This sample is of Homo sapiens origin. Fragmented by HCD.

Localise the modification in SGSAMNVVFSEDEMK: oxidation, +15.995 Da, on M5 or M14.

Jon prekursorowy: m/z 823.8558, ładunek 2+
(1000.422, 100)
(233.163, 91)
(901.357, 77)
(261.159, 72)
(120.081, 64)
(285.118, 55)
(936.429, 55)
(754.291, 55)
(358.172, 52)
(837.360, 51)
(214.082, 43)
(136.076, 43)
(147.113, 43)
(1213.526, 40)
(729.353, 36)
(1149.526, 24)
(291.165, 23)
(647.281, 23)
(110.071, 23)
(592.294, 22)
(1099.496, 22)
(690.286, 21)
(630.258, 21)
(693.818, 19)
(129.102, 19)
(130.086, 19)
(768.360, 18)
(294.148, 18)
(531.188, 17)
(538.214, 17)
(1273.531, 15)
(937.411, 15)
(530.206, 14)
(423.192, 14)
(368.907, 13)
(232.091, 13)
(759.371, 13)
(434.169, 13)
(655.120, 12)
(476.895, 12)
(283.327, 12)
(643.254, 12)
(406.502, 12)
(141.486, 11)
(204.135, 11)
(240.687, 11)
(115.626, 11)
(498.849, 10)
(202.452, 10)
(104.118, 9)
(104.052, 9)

Ion evidence (y_6 at 754.291, y_7 at 901.357 and y_8 at 1000.422) fits M14, not M5. The modification sits at M14, so the peptide is SGSAMNVVFSEDEM[+15.9949]K.

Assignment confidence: 0.99
Peak labels: y_1 (147.113) | y_2 (294.148) | y_3 (423.192) | y_4 (538.214) | y_6 (754.291) | y_7 (901.357) | y_8 (1000.422) | y_9 (1099.496) | y_10 (1213.526) | b_3 (232.091) | b_5 (434.169) | b_7 (647.281) | y_1-18 (129.102) | y_1-17 (130.086) | y_7-64 (837.360) | y_8-64 (936.429) | b_3-18 (214.082) | b_4-18 (285.118) | b_6-18 (530.206) | b_6-17 (531.188) | b_7-17 (630.258) | immonium M (104.052) | immonium F (120.081)